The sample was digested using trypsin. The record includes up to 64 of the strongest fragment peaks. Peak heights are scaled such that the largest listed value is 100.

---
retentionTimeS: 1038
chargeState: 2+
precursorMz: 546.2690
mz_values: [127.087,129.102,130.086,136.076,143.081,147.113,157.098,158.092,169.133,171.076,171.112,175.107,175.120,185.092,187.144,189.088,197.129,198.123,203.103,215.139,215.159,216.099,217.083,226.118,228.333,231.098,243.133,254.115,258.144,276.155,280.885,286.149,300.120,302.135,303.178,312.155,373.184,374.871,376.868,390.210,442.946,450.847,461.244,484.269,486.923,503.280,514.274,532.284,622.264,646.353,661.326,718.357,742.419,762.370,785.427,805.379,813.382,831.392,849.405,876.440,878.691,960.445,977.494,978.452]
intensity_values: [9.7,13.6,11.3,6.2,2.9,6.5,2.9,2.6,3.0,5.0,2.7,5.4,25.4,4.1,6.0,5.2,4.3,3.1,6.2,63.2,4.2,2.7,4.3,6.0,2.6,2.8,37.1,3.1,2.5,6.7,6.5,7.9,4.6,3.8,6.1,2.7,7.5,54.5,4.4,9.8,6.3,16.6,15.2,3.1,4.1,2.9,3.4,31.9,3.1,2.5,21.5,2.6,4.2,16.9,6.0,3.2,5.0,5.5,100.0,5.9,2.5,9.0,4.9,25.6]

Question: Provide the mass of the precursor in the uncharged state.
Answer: The value is 1090.523 Da, the product of (m/z − 1.00728) and 2.

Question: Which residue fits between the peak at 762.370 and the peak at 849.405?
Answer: The residue mass of serine (S) is 87.032, which matches the gap of 87.035.

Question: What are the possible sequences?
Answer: IESTEAASQR
How sure: 0.99

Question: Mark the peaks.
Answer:
* 849.405 = y8
* 215.139 = a2
* 243.133 = b2
* 532.284 = y5
* 978.452 = y9
* 175.120 = y1
* 661.326 = y6
* 762.370 = y7
* 461.244 = y4
* 390.210 = y3
* 960.445 = y9-H2O
* 286.149 = y2-NH3
* 373.184 = y3-NH3
* 203.103 = int TE-CO
* 303.178 = y2
* 831.392 = y8-H2O
* 189.088 = int ST
* 171.076 = int ST-H2O
* 217.083 = int ES
* 302.135 = int TEA
* 514.274 = y5-H2O
* 143.081 = int AA
* 231.098 = int TE
* 312.155 = b3-H2O
* 216.099 = int SQ
* 158.092 = y1-NH3

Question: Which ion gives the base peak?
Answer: m/z: 849.405 | Ion: y8 | Description: the last 8 residues (STEAASQR), charge 1+

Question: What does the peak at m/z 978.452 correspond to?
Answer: Ion: y9. m/z: 978.452. Corresponds to the last 9 residues (ESTEAASQR), charge 1+.

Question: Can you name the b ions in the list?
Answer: b2.

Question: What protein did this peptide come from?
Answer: Peptidase S59 domain-containing protein (PTSG_01367, F2U050, Salpingoeca rosetta), residues 1410 to 1419.